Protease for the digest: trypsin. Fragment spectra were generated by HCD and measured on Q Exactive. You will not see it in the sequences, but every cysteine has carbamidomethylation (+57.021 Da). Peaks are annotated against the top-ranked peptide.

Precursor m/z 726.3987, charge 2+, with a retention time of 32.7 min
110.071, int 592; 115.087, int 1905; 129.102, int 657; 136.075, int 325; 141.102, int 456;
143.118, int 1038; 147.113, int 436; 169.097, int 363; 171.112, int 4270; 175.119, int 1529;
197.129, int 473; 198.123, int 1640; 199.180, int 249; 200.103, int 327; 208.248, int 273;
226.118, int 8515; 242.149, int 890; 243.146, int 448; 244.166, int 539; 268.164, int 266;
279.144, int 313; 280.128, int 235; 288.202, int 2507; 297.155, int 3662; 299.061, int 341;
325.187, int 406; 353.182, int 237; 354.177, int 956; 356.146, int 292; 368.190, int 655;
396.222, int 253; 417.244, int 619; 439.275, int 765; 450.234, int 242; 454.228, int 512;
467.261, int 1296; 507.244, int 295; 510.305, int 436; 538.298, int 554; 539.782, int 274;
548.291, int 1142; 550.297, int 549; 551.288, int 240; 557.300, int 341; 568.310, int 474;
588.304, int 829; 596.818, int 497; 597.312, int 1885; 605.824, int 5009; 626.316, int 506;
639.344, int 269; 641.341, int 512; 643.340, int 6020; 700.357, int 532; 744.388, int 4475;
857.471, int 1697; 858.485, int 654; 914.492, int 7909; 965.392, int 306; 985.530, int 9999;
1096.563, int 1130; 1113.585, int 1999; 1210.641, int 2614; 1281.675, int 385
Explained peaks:
int. AP-CO 141.102
a2 143.118
int. AP 169.097
b2 171.112
y1 175.119
int. PQ-CO 198.123
int. QA 200.103
int. PQ 226.118
b3 242.149
y2 288.202
int. APQ 297.155
int. PQAG 354.177
int. PEE 356.146
int. AAPQ 368.190
y3 417.244
b5-NH3 450.234
b5 467.261
a6 510.305
b6 538.298
y10-H2O²⁺ 548.291
y10²⁺ 557.300
int. PQAGLT 568.310
y11-H2O²⁺ 596.818
y11-NH3²⁺ 597.312
y11²⁺ 605.824
y5-NH3 626.316
y12²⁺ 641.341
y5 643.340
y6 744.388
y7 857.471
y8 914.492
y9 985.530
y10-NH3 1096.563
y10 1113.585
y11 1210.641
y12 1281.675
Interpretation: VAAPQAGLTPEEIR (prob. 99%)
Modified residues: none
Calculated mass: 1450.7780 Da
Error: +3.3 ppm
Cleavages seen: 11 of 13
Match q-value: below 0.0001
Observed mass: 1450.783 Da
Order not shown by the fragments: V1-A2, P10-E11